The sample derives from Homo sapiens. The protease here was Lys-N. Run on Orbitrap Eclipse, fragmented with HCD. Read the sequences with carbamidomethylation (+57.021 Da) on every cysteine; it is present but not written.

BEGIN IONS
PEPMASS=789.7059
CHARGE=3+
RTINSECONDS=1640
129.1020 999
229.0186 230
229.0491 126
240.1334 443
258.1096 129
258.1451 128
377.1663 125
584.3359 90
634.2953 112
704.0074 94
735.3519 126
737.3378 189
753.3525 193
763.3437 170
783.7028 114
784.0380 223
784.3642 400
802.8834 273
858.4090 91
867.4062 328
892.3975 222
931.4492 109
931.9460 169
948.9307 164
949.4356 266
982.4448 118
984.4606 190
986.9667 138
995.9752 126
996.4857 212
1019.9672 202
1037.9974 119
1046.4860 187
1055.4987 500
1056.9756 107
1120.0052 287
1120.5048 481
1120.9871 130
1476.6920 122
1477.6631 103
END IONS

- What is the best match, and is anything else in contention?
  KEAAALGSRGSCSTEVEKETQE
Est. probability: 99%

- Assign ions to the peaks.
  y_20++ at 1055.4987; y_21++ 13C at 1120.5048; b_2-H2O+ at 240.1334; b_17++ at 867.4062; y_21++ at 1120.0052; b_16++ at 802.8834; y_17++ 13C at 949.4356; precursor-NH3+++ at 784.0380; y_16++ at 892.3975; b_19++ 13C at 996.4857; y_19++ at 1019.9672; b_15++ at 753.3525; y_18++ at 984.4606; b_20++ at 1046.4860; y_6+ at 763.3437; b_18++ 13C at 931.9460; y_17++ at 948.9307; b_19-H2O++ at 986.9667; y_2-H2O+ at 258.1096; b_2+ at 258.1451; b_19++ at 995.9752; y_3+ at 377.1663; b_20-NH3++ at 1037.9974; precursor-H2O+++ at 783.7028; y_5+ at 634.2953; b_18++ at 931.4492; b_17-H2O++ at 858.4090; b_6+ at 584.3359

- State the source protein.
  V-type proton ATPase subunit G 1 (ATP6V1G1, O75348), residues 58 to 79.

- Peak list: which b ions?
  b2, b6, b15, b16, b17, b18, b19 and b20.

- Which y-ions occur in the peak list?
  y3, y5, y6, y16, y17, y18, y19, y20 and y21.